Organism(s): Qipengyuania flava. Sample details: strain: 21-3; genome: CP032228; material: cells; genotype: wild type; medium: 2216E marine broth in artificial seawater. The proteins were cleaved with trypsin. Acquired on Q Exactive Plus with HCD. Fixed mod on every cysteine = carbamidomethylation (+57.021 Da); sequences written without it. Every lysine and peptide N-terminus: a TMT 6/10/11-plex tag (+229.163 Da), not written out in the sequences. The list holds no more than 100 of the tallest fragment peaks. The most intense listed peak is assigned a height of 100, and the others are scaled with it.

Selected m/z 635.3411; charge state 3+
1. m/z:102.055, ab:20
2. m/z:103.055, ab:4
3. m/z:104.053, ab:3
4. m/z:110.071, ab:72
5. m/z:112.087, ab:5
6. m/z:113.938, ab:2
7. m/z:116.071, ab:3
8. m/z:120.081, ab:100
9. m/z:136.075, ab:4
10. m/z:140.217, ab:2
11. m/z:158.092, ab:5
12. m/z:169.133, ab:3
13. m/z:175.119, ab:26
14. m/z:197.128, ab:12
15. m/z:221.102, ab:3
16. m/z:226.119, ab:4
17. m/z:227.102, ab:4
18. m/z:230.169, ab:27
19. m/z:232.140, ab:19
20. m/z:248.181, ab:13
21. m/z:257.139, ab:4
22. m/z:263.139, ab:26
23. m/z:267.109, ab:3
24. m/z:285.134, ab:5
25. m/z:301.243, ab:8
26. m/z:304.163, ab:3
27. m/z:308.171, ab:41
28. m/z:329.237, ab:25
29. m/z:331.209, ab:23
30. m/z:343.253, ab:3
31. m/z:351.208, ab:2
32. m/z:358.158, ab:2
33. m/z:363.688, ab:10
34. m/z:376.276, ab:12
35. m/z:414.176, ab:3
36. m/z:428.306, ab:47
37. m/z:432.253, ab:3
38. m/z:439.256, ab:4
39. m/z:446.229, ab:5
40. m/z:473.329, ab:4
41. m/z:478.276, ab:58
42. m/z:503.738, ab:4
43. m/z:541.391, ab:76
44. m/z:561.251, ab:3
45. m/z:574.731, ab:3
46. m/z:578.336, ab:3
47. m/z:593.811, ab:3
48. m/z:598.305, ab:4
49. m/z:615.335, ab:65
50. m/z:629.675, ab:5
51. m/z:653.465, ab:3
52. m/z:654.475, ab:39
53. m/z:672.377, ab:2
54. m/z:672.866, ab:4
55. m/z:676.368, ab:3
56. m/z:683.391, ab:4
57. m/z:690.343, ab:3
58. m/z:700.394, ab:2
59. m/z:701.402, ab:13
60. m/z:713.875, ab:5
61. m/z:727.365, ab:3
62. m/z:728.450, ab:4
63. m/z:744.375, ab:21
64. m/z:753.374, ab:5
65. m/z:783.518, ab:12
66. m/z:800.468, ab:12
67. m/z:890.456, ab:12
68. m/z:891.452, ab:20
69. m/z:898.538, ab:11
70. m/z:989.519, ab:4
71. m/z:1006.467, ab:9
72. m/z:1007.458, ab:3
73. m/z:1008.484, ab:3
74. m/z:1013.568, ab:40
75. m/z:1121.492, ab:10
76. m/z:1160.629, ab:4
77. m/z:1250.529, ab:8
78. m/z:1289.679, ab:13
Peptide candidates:
- VVLLEDDFEHFVGR - almost certain
Molecular formula: C85[13C]4H135N20[15N]O25; Precursor error: -1.5 ppm; Intensity explained: 81%; Backbone bonds with an ion: 13 of 13; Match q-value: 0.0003; Observed mass: 1903.001 Da
Peak identities:
175.12	y_1
232.14	y_2
331.21	y_3
478.28	y_4
615.34	y_5
308.17	y_5++
744.38	y_6
891.45	y_7
446.23	y_7++
1006.47	y_8
503.74	y_8++
1121.49	y_9
561.25	y_9++
1250.53	y_10
329.24	b_1
428.31	b_2
541.39	b_3
654.48	b_4
783.52	b_5
898.54	b_6
1013.57	b_7
1160.63	b_8
1289.68	b_9
713.88	b_10++
158.09	y_1-NH3
598.31	y_5-NH3
363.69	y_6-H2O++
301.24	a_1
257.14	int HF-CO
267.11	int EH
285.13	int HF
304.16	int FVG
358.16	int LED
414.18	int FEH
102.06	imm E
110.07	imm H
112.09	imm R-NH3
120.08	imm F
230.17	whole tag